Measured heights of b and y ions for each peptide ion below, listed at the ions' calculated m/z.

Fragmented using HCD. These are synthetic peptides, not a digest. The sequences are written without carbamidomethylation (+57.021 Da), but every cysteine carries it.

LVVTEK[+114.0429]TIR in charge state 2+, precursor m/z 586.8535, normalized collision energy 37
960.55 = 1.00 = y7+
861.48 = 0.87 = y6+
213.16 = 0.43 = b2+
760.43 = 0.28 = y5+
631.39 = 0.25 = y4+
175.12 = 0.14 = y1+
1059.62 = 0.10 = y8+
389.25 = 0.09 = y3+
431.24 = 0.06 = y6++
288.20 = 0.04 = y2+
312.23 = 0.02 = b3+
380.72 = 0.02 = y5++
443.26 = 0.01 = b7++
480.78 = 0.01 = y7++

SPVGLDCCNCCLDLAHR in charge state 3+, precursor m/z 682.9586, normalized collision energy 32
611.33 = 1.00 = y5+
496.30 = 0.70 = y4+
185.09 = 0.62 = b2+
383.21 = 0.62 = y3+
724.41 = 0.56 = y6+
884.44 = 0.56 = y7+
882.36 = 0.49 = y14++
312.18 = 0.47 = y2+
175.12 = 0.45 = y1+
284.16 = 0.27 = b3+
1044.47 = 0.27 = y8+
341.18 = 0.21 = b4+
454.27 = 0.21 = b5+
739.79 = 0.20 = y11++
797.30 = 0.20 = y12++
931.89 = 0.19 = y15++
569.29 = 0.17 = b6+
1158.51 = 0.17 = y9+
729.32 = 0.14 = b7+
522.74 = 0.11 = y8++
1003.40 = 0.11 = b9+
853.85 = 0.10 = y13++
1318.54 = 0.10 = y10+
248.65 = 0.07 = y4++
889.35 = 0.07 = b8+
306.17 = 0.06 = y5++
659.78 = 0.05 = y10++
442.72 = 0.04 = y7++
156.59 = 0.03 = y2++
362.71 = 0.03 = y6++
579.76 = 0.03 = y9++

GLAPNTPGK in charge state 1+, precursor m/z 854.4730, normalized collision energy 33
301.19 = 1.00 = y3+
613.33 = 0.87 = y6+
402.23 = 0.23 = y4+
684.37 = 0.20 = y7+
554.29 = 0.18 = b6+
204.13 = 0.08 = y2+
147.11 = 0.05 = y1+
171.11 = 0.05 = b2+
242.15 = 0.05 = b3+
453.25 = 0.04 = b5+
516.28 = 0.03 = y5+

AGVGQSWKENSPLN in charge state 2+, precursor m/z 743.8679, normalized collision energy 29
343.20 = 1.00 = y3+
1144.54 = 0.87 = b11+
1057.51 = 0.59 = b10+
1074.52 = 0.47 = y9+
621.30 = 0.41 = b12++
413.21 = 0.35 = b5+
987.49 = 0.28 = y8+
285.16 = 0.27 = b4+
801.41 = 0.27 = y7+
228.13 = 0.26 = b3+
572.77 = 0.21 = b11++
1259.60 = 0.20 = y11+
943.46 = 0.15 = b9+
430.23 = 0.13 = y4+
500.25 = 0.12 = b6+
677.84 = 0.11 = b13++
686.33 = 0.09 = b7+
814.42 = 0.09 = b8+
246.14 = 0.07 = y2+
133.06 = 0.06 = y1+

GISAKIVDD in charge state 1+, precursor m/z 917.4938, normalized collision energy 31
570.36 = 1.00 = b6+
669.43 = 0.39 = b7+
457.28 = 0.29 = b5+
329.18 = 0.28 = b4+
589.32 = 0.19 = y5+
258.14 = 0.17 = b3+
784.46 = 0.15 = b8+
171.11 = 0.09 = b2+
747.39 = 0.07 = y7+

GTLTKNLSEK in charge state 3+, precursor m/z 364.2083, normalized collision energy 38
147.11 = 1.00 = y1+
363.19 = 0.94 = y3+
590.31 = 0.71 = y5+
476.27 = 0.40 = y4+
159.08 = 0.33 = b2+
718.41 = 0.29 = y6+
276.16 = 0.25 = y2+
819.46 = 0.13 = y7+
359.71 = 0.10 = y6++